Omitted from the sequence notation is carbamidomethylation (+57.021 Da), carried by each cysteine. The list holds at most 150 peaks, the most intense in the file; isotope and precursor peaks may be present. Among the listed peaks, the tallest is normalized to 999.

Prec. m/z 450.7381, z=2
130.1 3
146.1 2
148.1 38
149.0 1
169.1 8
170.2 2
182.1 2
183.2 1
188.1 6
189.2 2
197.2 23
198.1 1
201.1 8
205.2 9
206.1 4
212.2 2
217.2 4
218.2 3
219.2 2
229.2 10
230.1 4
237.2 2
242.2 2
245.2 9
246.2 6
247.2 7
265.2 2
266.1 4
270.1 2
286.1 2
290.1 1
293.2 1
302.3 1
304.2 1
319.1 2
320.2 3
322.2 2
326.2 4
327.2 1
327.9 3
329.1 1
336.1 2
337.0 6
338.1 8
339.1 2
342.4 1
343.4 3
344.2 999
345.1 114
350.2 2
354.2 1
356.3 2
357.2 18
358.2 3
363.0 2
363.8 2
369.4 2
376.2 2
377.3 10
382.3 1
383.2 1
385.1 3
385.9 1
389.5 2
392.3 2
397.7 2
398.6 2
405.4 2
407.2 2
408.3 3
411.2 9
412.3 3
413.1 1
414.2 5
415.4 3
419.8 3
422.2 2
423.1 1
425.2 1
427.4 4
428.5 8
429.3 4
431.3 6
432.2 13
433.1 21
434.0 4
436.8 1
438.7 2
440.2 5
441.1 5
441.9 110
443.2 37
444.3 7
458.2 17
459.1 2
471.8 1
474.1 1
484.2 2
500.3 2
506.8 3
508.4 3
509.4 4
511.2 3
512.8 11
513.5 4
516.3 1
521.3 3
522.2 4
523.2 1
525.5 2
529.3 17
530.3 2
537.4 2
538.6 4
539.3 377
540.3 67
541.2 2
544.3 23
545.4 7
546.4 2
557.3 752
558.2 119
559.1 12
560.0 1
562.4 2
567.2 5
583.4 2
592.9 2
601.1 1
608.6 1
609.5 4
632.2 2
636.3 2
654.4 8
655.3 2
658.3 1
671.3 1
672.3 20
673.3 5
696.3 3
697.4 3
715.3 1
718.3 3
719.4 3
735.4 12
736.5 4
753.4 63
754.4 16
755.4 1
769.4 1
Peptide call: DLQTVPVE 99%
Modifications: none
Backbone bonds with an ion: 3 of 7
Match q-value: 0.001
Protein: Lysosomal alpha-glucosidase (GAA, P10253)
Position in protein: 774-781
Neutral mass: 899.462 Da
Annotated peaks:
344.2 → y3
557.3 → b5
539.3 → b5-18
558.2 → b5 M+1
441.9 → p-18^2
753.4 → b7
148.1 → y1
544.3 → y5
754.4 → b7 M+1
545.4 → y5 M+1

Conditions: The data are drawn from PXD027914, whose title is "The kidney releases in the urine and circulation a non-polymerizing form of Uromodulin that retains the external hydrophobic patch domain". Origin (species): Homo sapiens. The sample: method: Orbitrap Fusion Lumos, chymotrypsin digest, CID. The digest was prepared with chymotrypsin. Acquired with CID fragmentation. MS2 resolution: low (0.5 m/z tolerance).